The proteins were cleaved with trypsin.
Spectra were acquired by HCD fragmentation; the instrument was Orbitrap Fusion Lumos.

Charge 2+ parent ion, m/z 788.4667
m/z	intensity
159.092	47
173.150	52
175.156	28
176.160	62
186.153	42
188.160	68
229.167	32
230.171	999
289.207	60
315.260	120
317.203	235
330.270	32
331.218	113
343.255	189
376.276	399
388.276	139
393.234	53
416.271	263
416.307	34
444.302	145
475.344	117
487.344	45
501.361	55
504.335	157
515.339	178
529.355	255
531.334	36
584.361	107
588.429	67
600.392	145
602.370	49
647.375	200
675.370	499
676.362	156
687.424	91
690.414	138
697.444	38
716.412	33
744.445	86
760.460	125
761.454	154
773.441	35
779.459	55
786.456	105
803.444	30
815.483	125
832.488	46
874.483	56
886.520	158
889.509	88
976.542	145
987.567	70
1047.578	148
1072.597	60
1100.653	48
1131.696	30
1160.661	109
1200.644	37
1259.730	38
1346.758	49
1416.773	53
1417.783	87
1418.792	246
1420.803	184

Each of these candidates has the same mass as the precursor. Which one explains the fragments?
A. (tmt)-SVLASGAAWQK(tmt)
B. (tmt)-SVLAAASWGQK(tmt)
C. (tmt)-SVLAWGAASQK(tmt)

Answer: A

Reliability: 0.99
Peak identities: 159.092 W immonium, 230.171 intact tag, 289.207 a1, 317.203 b1, 376.276 y1, 388.276 a2, 416.271 b2, 501.361 a3, 504.335 y2, 529.355 b3, 600.392 b4, 687.424 b5, 690.414 y3, 744.445 b6, 761.454 y4, 779.459 p-18(2+), 815.483 b7, 832.488 y5, 886.520 b8, 889.509 y6, 976.542 y7, 1047.578 y8, 1072.597 b9, 1160.661 y9, 1259.730 y10